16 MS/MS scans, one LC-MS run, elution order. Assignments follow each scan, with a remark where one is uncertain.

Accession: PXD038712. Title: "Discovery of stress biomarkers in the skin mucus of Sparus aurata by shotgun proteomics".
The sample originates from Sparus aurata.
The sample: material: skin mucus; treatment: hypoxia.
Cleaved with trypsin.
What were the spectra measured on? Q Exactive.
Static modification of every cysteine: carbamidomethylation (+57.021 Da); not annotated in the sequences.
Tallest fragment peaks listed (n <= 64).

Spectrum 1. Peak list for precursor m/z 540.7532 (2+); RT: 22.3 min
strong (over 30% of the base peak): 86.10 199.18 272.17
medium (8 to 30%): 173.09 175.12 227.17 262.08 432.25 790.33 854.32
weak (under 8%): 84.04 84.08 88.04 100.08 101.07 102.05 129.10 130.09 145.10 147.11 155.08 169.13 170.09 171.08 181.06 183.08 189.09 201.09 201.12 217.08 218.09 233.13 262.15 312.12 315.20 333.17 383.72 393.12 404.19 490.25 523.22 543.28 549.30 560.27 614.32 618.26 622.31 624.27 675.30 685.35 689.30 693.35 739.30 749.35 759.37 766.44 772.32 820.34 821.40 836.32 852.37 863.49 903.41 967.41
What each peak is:
86.10 immonium L/I
88.04 immonium D
175.12 y1
189.09 internal DT-CO
199.18 a2
217.08 internal DT
227.17 b2
262.15 y2
523.22 y4
560.27 y5-CH4SO
624.27 y5
675.30 y6-CH4SO
739.30 y6
790.33 y7-CH4SO
836.32 y7-H2O
854.32 y7
903.41 y8-CH4SO
967.41 y8
Shortlist:
#1 LIDDTNM[Oxidation]SR (confident)
Modifications: oxidation on M7; Explained intensity: 56%; Source protein: Keratin 18a, tandem duplicate 1 (LOC115585319, A0A671U6B7); Stretches of unproven order: N6-M7
Likely also present: NM[Oxidation]MAACDPR [z=2] - b2 262.08, y2 272.17, b3 393.12, y5 618.26, y6 689.30, y7 820.34

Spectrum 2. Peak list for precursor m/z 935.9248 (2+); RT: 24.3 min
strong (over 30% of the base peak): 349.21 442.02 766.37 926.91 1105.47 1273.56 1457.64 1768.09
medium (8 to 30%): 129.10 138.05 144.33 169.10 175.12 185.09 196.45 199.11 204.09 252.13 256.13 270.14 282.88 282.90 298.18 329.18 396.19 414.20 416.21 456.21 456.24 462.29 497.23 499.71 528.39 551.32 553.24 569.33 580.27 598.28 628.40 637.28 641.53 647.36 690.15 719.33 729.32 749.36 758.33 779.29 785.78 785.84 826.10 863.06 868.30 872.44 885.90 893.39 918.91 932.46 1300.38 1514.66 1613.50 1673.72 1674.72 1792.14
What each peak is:
169.10 internal PA
175.12 y1
185.09 internal PS
199.11 b2
252.13 b3-H2O
256.13 internal PAS
270.14 b3
396.19 b5-H2O
414.20 b5
497.23 internal PASGPS
553.24 y11++
580.27 b7-H2O
598.28 b7
637.28 y13++
719.33 y7
729.32 y15++
766.37 b9
893.39 y9
926.91 precursor-H2O++
1105.47 y11
1273.56 y13
1457.64 y15
1514.66 y16
Shortlist:
#1 TPASGPSPAPDSSPSTGSDR (fairly confident)
Modifications: none; Explained intensity: 48%; Source protein: E3 ubiquitin-protein ligase (itchb, A0A671YYA1); Stretches of unproven order: T1-P2, P6-S7, P8-A9, P10-D11, P14-D19

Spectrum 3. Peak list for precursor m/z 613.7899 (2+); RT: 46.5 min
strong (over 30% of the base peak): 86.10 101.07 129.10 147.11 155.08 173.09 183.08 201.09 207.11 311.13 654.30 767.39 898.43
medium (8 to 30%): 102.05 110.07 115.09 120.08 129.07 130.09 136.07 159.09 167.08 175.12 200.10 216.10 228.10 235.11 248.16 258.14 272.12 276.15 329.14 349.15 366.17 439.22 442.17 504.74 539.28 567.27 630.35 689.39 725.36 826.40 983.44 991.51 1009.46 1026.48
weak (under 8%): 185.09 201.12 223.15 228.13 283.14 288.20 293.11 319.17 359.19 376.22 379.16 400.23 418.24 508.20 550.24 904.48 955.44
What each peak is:
86.10 immonium L/I
101.07 immonium Q
102.05 a1
129.10 y1-H2O
130.09 y1-NH3
136.07 immonium Y
147.11 y1
173.09 a2
183.08 b2-H2O
200.10 internal AQ
201.09 b2
201.12 internal LS
216.10 internal SQ
258.14 y2-H2O
276.15 y2
293.11 internal YE
311.13 b3-H2O
329.14 b3
379.16 internal SQY
439.22 y3
442.17 b4-H2O
504.74 y8-H2O++
508.20 internal SQYE
550.24 y4-NH3
567.27 y4
654.30 y5
767.39 y6
898.43 y7
1009.46 y8-NH3
1026.48 y8
Shortlist:
#1 EAQMLSQYEK (confident)
Modifications: none; Explained intensity: 71%; Source protein: Rapunzel 5 (rpz5, A0A671W2N1); Stretches of unproven order: E1-A2

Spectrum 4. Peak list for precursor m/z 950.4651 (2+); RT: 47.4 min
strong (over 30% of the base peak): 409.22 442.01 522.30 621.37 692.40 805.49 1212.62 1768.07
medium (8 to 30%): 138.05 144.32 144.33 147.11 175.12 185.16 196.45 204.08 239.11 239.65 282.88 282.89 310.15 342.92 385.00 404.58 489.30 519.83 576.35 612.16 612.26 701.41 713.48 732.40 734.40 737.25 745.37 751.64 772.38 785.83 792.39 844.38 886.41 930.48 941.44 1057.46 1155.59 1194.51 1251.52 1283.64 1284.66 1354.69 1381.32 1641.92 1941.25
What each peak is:
147.11 y1
489.30 y4
930.48 y9
1155.59 y11
1194.51 b14-NH3
1212.62 y12
1283.64 y13
1284.66 y13 13C
1354.69 y14
Shortlist:
#1 GVM[Oxidation]GGQAAGPQPSGAETIQK (fairly confident)
Modifications: oxidation on M3; Explained intensity: 18%; Source protein: General vesicular transport factor p115 (USO1, A0A671WUZ8); Stretches of unproven order: G1-Q6, P10-Q11, P12-E16, T17-Q19

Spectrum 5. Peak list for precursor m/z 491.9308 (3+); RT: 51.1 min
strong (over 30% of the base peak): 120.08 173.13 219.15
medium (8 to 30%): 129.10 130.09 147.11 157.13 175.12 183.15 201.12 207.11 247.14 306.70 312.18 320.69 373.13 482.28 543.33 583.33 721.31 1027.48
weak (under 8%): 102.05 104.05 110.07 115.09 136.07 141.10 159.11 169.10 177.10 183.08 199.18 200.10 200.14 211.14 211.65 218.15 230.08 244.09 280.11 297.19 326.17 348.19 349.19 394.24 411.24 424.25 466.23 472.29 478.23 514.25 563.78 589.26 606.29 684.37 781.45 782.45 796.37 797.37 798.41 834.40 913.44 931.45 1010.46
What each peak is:
102.05 immonium E
104.05 immonium M
120.08 immonium F
129.10 y1-H2O
130.09 y1-NH3
141.10 internal PA-CO
147.11 y1
169.10 internal PA
183.15 internal PI-CO
200.14 y2-H2O
201.12 y2-NH3
211.14 internal PI
218.15 y2
219.15 a2
244.09 internal DQ
247.14 b2
297.19 internal KPA
312.18 b6-NH3++
320.69 b6++
326.17 internal PID
349.19 y3
373.13 internal DQE
394.24 internal KPAP
466.23 y8++
472.29 b4
478.23 y4
543.33 b5
589.26 y5-NH3
606.29 y5
721.31 y6
834.40 y7
913.44 y8-H2O
931.45 y8
Shortlist:
#1 FVKPAPIDQEMAK (confident)
Modifications: none; Explained intensity: 61%; Source protein: Serine--tRNA ligase, cytoplasmic (SARS1, A0A671UBC4); Stretches of unproven order: F1-V2, K3-P4
Likely also present: SLFVNDNTTAVHR [z=3] - y1 175.12, b3 348.19, y3 411.24, y4 482.28, y5 583.33, y6 684.37, y7 798.41, y9 1027.48

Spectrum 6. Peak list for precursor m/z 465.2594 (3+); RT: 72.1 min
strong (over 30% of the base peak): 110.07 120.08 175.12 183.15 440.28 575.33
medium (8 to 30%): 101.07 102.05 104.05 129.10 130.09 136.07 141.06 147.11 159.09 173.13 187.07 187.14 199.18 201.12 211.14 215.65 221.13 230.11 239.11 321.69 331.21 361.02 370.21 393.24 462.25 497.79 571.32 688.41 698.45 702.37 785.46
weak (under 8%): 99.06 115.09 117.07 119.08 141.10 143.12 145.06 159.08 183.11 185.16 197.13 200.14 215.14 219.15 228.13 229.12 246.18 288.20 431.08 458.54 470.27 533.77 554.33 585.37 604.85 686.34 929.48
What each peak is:
104.05 immonium M
110.07 immonium H
129.10 y1-H2O
130.09 y1-NH3
147.11 y1
199.18 a2
246.18 y2
470.27 y4
533.77 y9++
571.32 y5
929.48 y8
Shortlist:
#1 LLTHNMLTSHVK (confident)
Modifications: none; Explained intensity: 20%; Source protein: Multifunctional methyltransferase subunit TRM112-like protein (TRMT112, A0A671XIG0); Stretches of unproven order: L1-T3, N5-L7, S9-H10

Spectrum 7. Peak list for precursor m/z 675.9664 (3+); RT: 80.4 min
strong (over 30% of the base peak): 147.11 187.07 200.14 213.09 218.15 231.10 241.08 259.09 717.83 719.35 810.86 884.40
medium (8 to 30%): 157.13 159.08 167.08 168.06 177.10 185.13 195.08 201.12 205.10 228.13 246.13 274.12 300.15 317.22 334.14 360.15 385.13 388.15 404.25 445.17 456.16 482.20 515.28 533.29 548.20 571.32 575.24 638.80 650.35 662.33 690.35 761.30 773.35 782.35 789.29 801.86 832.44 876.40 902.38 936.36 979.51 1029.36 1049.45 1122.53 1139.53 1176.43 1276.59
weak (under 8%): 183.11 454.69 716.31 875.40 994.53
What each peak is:
147.11 y1
159.08 internal GT
177.10 internal FG-CO
187.07 internal GE
200.14 y2-H2O
201.12 y2-NH3
205.10 internal FG
218.15 y2
231.10 a2
241.08 b2-H2O
259.09 b2
300.15 internal IGE
317.22 y3
334.14 internal EFG
388.15 b3-H2O
404.25 y4
445.17 b4-H2O
456.16 internal GTHC
515.28 y5-H2O
533.29 y5
638.80 y11++
662.33 y6
717.83 y13++
719.35 y7
773.35 y14-H2O++
782.35 y14++
801.86 y15-H2O++
810.86 y15++
832.44 y8
875.40 y16-H2O++
884.40 y16++
979.51 y9
1029.36 b9-H2O
1139.53 y10
1176.43 b10-H2O
1276.59 y11
Shortlist:
#1 EEFGEGTHCFIGEESVAK (confident)
Modifications: only the fixed ones; Explained intensity: 74%; Source protein: Inositol-1-monophosphatase (LOC115570187, A0A671WEN1); Stretches of unproven order: G6-T7

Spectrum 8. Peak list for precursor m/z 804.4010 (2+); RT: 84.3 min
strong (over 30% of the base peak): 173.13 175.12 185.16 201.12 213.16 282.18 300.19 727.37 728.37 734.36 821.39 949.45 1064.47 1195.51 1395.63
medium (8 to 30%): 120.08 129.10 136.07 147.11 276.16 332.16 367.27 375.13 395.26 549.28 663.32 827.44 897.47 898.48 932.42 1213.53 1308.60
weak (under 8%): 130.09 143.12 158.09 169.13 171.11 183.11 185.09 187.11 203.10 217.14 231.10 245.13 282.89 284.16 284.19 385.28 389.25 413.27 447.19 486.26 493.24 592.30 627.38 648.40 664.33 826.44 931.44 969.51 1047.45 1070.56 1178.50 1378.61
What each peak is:
158.09 y1-NH3
173.13 a2
175.12 y1
183.11 b2-H2O
201.12 b2
282.18 b3-H2O
300.19 b3
332.16 internal TVM
549.28 b10-NH3++
897.47 b8-NH3
931.44 y8-H2O
932.42 y8-NH3
949.45 y8
1047.45 y9-NH3
1064.47 y9
1308.60 y11
Shortlist:
#1 VTVMLDRVAEDM[Oxidation]GR (leaning)
#2 VTVLMDRVAEDM[Oxidation]GR (doubtful)

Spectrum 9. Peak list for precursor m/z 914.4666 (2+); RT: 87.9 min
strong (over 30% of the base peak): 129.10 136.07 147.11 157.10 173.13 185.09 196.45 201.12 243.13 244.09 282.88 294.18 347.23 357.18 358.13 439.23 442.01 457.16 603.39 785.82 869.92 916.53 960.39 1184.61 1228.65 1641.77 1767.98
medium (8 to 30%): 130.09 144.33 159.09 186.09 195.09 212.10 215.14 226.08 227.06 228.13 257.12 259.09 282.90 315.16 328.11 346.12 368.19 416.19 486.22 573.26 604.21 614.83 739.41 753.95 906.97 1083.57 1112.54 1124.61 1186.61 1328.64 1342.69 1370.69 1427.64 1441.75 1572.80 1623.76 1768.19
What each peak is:
129.10 y1-H2O
130.09 y1-NH3
147.11 y1
215.14 a2
243.13 b2
294.18 y2
357.18 b3
358.13 internal NEN
486.22 b4
603.39 y5
614.83 y11++
1228.65 y11
1342.69 y12
Shortlist:
#1 LENENPTDPNTPLVFK (fairly confident)
Modifications: none; Explained intensity: 25%; Source protein: Presequence protease, mitochondrial (PITRM1, A0A671YWV9); Stretches of unproven order: L1-E2, P6-T11, P12-V14

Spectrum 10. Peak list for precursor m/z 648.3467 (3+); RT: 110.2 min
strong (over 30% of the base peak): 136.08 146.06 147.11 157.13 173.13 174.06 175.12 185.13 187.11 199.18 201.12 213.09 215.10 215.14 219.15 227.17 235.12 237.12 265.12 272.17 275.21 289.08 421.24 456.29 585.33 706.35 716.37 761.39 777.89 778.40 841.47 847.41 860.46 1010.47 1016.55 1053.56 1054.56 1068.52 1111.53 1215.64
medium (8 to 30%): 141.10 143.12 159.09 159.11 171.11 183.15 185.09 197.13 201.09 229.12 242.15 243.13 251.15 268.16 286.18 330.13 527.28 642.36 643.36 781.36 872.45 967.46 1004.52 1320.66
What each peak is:
147.11 y1
159.09 immonium W
173.13 a2
201.12 b2
275.21 y2
761.39 y6
860.46 y7
967.46 b10-NH3
1016.55 y9
1215.64 y11
Shortlist:
#1 LSVEEAVAQGVVGNEWKK (fairly confident)
Modifications: none; Explained intensity: 19%; Source protein: Epiplakin 1 (EPPK1, A0A671YTV5); Stretches of unproven order: L1-S2, V3-V7, A8-Q9, G10-V11, G13-W16

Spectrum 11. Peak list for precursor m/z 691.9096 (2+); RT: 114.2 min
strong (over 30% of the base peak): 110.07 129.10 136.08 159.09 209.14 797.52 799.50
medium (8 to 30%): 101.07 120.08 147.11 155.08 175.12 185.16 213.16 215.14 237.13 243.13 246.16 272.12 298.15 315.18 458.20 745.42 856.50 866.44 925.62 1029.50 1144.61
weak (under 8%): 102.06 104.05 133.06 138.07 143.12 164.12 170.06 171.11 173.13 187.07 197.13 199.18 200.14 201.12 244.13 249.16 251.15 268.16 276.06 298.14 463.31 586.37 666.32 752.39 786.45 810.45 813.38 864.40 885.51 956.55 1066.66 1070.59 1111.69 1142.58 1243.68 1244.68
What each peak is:
159.09 immonium W
175.12 y1
244.13 a3
272.12 b3
458.20 b4
463.31 y8++
666.32 b6-NH3
797.52 y7
925.62 y8
1111.69 y9
Shortlist:
#1 DGVWKPTLVLVR (fairly confident)
Modifications: none; Explained intensity: 28%; Source protein: Actin-related protein 2/3 complex subunit (zgc:86896, A0A671UDP1); Stretches of unproven order: D1-V3, P6-V11

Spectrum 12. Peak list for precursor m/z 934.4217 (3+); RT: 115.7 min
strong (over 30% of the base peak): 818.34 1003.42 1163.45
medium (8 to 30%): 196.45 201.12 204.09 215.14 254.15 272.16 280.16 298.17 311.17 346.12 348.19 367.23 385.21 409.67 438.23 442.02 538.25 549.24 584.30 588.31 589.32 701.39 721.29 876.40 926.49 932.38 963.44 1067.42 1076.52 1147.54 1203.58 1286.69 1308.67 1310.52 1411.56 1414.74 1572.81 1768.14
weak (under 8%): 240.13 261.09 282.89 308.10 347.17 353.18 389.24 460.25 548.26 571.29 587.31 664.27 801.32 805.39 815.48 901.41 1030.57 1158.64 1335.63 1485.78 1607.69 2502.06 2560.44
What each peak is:
201.12 internal VT
215.14 internal IT
254.15 b3-H2O
261.09 internal ME
272.16 b3
280.16 internal PVT-H2O
298.17 internal PVT
308.10 internal FC
346.12 internal CAN
367.23 b4-H2O
385.21 internal SPVT
409.67 y7++
549.24 y4
587.31 b6-H2O
664.27 y5
721.29 y6
801.32 y7-NH3
818.34 y7
932.38 y8
1003.42 y9
1163.45 y10
1310.52 y11
1411.56 y12
1607.69 y14
Shortlist:
#1 GITIGYGTTENSPVTFCANPGDNMER (fairly confident)
Modifications: only the fixed ones; Explained intensity: 55%; Source protein: Medium-chain acyl-CoA ligase ACSF2, mitochondrial (ACSF2, A0A671YHJ5); Stretches of unproven order: G1-T3, I4-S12, P13-V14, N23-R26
Likely also present: FQALQIPEPVDTQTSAISAQEAESNK [z=3] - b3 347.17, y3 348.19, b4 460.25, y5 548.26, b5 588.31, b6 701.39, y8 876.40, y9 963.44, y10 1076.52, y13 1335.63

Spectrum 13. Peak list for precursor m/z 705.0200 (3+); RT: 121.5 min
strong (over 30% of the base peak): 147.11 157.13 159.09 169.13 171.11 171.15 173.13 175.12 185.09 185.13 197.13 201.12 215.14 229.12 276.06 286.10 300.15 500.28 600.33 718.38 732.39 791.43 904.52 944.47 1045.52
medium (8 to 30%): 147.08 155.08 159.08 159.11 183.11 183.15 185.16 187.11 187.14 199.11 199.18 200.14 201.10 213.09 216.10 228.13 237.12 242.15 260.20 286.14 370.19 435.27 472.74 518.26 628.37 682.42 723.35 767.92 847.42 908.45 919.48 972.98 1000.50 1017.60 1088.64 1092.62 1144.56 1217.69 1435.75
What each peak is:
175.12 y1
276.06 b2
500.28 y4
628.37 y5
718.38 y12++
767.92 y13++
791.43 y6
904.52 y7
919.48 y16++
1017.60 y8
1088.64 y9
1217.69 y10
1435.75 y12
Shortlist:
#1 DCTTTVSMEALLYKPIDR (fairly confident)
Modifications: only the fixed ones; Explained intensity: 22%; Source protein: ABR activator of RhoGEF and GTPase (ABR, A0A671YJU5); Stretches of unproven order: D1-C2, S7-M8, P15-D17

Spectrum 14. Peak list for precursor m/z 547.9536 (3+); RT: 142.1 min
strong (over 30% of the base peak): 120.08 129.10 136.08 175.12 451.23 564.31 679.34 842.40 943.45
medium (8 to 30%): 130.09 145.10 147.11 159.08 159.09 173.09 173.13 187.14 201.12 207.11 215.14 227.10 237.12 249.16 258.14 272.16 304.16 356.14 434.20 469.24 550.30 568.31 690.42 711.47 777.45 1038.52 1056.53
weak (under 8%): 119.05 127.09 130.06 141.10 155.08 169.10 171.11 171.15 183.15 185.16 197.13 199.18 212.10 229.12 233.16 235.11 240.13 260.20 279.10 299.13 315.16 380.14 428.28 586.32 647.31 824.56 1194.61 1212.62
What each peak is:
120.08 immonium F
136.08 immonium Y
145.10 a2
155.08 b2-H2O
159.08 internal TG
171.11 internal IG
173.09 b2
173.13 internal SI-CO
175.12 y1
187.14 internal LT-CO
197.13 internal LT-H2O
201.12 internal SI
212.10 b3-H2O
215.14 internal LT
229.12 internal DL
240.13 internal GSI-H2O
258.14 internal GSI
279.10 internal YD
299.13 b4-H2O
304.16 y2
315.16 internal GSIG
380.14 internal TYD
434.20 y3-NH3
451.23 y3
469.24 b6-H2O
564.31 y4
568.31 b7-H2O
586.32 b7
679.34 y5
842.40 y6
943.45 y7
1038.52 y8-H2O
1056.53 y8
1194.61 y10-H2O
1212.62 y10
Shortlist:
#1 ATGSIGVLTYDLFER (confident)
Modifications: none; Explained intensity: 68%; Source protein: DELTA-sagatoxin-Srs1a-like (apnl, A0A671XUX8); Stretches of unproven order: A1-T2, G3-I5, G6-V7

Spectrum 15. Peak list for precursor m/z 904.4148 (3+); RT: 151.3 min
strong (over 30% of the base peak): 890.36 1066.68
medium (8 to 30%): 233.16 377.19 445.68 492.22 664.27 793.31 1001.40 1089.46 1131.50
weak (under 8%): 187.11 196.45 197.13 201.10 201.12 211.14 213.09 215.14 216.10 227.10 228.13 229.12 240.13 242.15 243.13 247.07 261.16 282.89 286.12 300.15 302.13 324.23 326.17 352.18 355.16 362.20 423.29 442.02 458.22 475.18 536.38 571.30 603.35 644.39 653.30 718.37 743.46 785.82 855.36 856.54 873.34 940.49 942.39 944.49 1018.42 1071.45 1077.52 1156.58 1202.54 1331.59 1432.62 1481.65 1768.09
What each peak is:
201.12 internal ID-CO
227.10 internal PE
229.12 internal ID
233.16 a2
242.15 internal LQ
247.07 internal MD
261.16 b2
302.13 internal SDV
355.16 internal QPE
362.20 b3
377.19 y3
445.68 y8++
475.18 internal DLMD
492.22 y4
603.35 b6
664.27 y6
718.37 b7
793.31 y7
873.34 y8-NH3
890.36 y8
944.49 b9-H2O
1001.40 y9-NH3
1018.42 y9
1077.52 b10
1131.50 y10
1432.62 y13
1481.65 b14
Shortlist:
#1 LFTAGIDLMDMASDVLQPEGDDMAR (confident)
Modifications: none; Explained intensity: 58%; Source protein: Delta(3,5)-Delta(2,4)-dienoyl-CoA isomerase, mitochondrial (ECH1, A0A671US24); Stretches of unproven order: L1-F2, A4-I6, L8-D10, M11-A12, S13-D14, G20-D21, M23-R25
Likely also present: AVMDHVSDSFLETNVPLLVLIEAAK [z=3] - y6 644.39, b6 653.30, y7 743.46, b8 855.36, y8 856.54, b9 942.39, y10 1066.68, b10 1089.46, b11 1202.54, b12 1331.59

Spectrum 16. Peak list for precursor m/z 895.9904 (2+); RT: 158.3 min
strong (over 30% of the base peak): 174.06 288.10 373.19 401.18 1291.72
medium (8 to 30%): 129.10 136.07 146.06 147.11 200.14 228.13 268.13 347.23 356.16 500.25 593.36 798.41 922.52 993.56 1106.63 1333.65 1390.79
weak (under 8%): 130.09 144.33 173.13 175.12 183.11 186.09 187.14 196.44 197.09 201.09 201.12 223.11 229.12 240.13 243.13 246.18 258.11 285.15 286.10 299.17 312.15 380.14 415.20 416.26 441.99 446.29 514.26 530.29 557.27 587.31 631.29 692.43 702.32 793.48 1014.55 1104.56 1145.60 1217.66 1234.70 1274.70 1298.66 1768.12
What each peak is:
129.10 y1-H2O
130.09 y1-NH3
146.06 a1
147.11 y1
173.13 internal TV-CO
174.06 b1
183.11 internal TV-H2O
186.09 internal GQ
200.14 internal NI-CO
201.09 internal AE
201.12 internal TV
228.13 internal NI
246.18 y2
285.15 internal VGQ
288.10 b2
299.17 internal GQL
347.23 y3
373.19 a3
401.18 b3
446.29 y4
500.25 b4
557.27 b5
593.36 y5
692.43 y6
793.48 y7
798.41 b7
922.52 y8
993.56 y9
1106.63 y10
1217.66 y11-NH3
1234.70 y11
1291.72 y12
1390.79 y13
Shortlist:
#1 [Acetyl]-MNIVGQLAETVFVTVK (confident)
Modifications: acetylation on the N-terminus; Explained intensity: 77%; Source protein: phosphatidate phosphatase (LPIN3, A0A671XT26); Stretches of unproven order: none